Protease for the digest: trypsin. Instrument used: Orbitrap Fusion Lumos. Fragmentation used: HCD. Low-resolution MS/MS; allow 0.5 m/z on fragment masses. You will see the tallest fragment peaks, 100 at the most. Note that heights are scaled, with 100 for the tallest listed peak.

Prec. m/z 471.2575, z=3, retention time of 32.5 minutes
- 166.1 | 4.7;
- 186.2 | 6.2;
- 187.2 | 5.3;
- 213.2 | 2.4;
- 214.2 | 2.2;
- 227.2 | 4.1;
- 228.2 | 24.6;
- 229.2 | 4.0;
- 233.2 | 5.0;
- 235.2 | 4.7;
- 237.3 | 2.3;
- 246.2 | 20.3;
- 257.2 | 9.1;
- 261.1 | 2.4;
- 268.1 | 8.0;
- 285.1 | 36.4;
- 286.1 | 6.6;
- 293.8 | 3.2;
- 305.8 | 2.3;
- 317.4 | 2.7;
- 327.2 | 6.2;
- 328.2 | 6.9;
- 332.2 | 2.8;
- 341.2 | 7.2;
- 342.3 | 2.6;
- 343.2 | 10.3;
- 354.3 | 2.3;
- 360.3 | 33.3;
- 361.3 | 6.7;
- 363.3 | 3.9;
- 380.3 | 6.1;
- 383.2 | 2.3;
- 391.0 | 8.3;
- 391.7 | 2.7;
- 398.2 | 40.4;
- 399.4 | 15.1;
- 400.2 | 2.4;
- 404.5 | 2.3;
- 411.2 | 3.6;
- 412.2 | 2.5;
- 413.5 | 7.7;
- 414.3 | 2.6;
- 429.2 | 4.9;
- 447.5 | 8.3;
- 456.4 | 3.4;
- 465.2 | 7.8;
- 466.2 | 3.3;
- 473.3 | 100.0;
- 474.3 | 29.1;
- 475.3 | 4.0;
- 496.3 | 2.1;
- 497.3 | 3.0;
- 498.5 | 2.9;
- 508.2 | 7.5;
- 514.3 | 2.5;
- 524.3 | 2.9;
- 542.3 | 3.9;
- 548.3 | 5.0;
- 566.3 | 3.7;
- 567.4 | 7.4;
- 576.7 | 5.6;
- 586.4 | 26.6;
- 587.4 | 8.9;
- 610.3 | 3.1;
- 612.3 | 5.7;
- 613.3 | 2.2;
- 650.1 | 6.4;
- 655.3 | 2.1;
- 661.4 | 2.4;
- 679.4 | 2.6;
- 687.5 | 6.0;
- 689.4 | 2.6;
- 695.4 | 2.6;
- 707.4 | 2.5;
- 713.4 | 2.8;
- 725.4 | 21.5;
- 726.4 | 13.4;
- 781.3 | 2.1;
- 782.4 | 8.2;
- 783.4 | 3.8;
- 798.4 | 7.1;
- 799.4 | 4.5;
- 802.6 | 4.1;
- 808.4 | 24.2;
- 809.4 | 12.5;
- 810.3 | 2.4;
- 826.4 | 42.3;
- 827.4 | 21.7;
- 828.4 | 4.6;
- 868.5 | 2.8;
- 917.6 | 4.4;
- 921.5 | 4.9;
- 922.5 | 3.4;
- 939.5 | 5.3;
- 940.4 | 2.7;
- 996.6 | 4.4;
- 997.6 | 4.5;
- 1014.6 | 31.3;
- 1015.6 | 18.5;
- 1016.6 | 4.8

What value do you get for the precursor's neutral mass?
1410.751 Da, calculated as (m/z − 1.00728) × 3.

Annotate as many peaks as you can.
246.2  y2 +VK
360.3  y3 +N
473.3  y4 +I
586.4  y5 +I
687.5  y6 +T
917.6  y8 +DD
1014.6  y9 +P
261.1  b2 +LF
398.2  b3 +H
610.3  b5 +PD
725.4  b6 +D
826.4  b7 +T
939.5  b8 +I
228.2  y2-18
343.2  y3-17
380.3  b3-18
808.4  b7-18
233.2  a2
361.3  y3 iso1
399.4  b3 iso1
474.3  y4 iso1
587.4  y5 iso1
809.4  b7-18 iso1
827.4  b7 iso1
940.4  b8 iso1
1015.6  y9 iso1

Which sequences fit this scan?
LFHPDDTIINVK (99%)